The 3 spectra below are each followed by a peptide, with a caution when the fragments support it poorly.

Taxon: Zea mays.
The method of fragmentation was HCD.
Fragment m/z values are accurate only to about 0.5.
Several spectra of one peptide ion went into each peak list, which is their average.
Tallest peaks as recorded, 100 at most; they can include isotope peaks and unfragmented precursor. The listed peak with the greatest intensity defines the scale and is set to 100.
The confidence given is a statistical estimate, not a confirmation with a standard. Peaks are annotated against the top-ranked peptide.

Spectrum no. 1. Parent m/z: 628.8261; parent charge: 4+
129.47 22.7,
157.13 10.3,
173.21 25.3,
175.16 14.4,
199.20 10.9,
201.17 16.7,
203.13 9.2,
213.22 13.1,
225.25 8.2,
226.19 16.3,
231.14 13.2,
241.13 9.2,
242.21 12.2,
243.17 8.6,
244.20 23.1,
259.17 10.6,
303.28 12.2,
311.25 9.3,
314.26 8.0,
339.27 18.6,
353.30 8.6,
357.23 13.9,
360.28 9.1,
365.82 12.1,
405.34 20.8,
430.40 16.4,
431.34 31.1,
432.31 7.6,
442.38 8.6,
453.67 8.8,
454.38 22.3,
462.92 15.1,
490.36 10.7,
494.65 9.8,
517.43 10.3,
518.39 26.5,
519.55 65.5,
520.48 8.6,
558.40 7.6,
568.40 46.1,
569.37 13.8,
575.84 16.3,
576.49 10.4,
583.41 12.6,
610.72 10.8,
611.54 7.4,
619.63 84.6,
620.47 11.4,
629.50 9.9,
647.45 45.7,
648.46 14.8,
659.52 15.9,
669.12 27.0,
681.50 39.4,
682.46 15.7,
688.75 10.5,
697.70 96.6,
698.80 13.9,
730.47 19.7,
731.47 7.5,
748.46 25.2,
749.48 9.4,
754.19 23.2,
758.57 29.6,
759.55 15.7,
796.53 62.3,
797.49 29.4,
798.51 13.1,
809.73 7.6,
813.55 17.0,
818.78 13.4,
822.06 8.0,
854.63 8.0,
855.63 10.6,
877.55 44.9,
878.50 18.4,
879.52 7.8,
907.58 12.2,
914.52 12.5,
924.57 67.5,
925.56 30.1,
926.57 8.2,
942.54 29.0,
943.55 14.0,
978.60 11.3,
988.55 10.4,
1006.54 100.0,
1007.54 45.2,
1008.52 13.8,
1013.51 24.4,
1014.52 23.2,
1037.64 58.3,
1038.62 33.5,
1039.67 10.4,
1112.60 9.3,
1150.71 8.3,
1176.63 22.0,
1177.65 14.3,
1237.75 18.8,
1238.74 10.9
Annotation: 175.16 y(1), 303.28 y(2), 405.34 b(3), 431.34 y(3), 432.31 y(3) 13C, 490.36 a(4), 518.39 b(4), 519.55 y(8)²⁺, 568.40 y(4), 569.37 y(4) 13C, 619.63 y(10)²⁺, 647.45 b(5), 648.46 b(5) 13C, 669.12 y(11)²⁺, 681.50 y(5), 682.46 y(5) 13C, 697.70 y(12)²⁺, 730.47 b(6)-H2O, 748.46 b(6), 749.48 b(6) 13C, 754.19 y(13)²⁺, 796.53 y(6), 797.49 y(6) 13C, 809.73 y(14)-H2O²⁺, 818.78 y(14)²⁺, 877.55 b(7), 878.50 b(7) 13C, 907.58 y(7)-NH3 or b(16)-H2O²⁺, 924.57 y(7), 925.56 y(7) 13C, 978.60 a(8), 988.55 b(8)-H2O, 1006.54 b(8), 1007.54 b(8) 13C, 1037.64 y(8), 1038.62 y(8) 13C, 1150.71 y(9), 1176.63 b(10), 1177.65 b(10) 13C, 1237.75 y(10), 1238.74 y(10) 13C
Interpretation: RTM[+15.9949]LETEELGVSILQDLHQQR [confident, 99%]

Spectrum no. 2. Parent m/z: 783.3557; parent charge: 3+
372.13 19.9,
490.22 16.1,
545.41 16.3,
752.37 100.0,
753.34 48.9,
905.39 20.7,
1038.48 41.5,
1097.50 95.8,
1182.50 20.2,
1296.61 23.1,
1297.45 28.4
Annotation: 752.37 y(6), 753.34 y(6) 13C, 1182.50 y(10), 1296.61 y(12)
Interpretation: SVYDDGDKDGGGSDDLYLTSLR [possible, 60%]

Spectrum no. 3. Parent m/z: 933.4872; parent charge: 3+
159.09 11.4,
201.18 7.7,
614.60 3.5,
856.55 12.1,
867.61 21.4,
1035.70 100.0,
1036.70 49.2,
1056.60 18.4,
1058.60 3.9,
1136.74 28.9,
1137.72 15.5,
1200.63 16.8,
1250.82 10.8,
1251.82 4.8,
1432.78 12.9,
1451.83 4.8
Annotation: 159.09 Imm-W, 856.55 b(7), 867.61 y(8), 1035.70 y(10), 1056.60 b(9), 1136.74 y(11), 1137.72 y(11) 13C, 1200.63 b(11), 1432.78 b(13)-H2O
Interpretation: RLWAEAEAESGYSVLTPAPQLSLGPR [probable, 90%]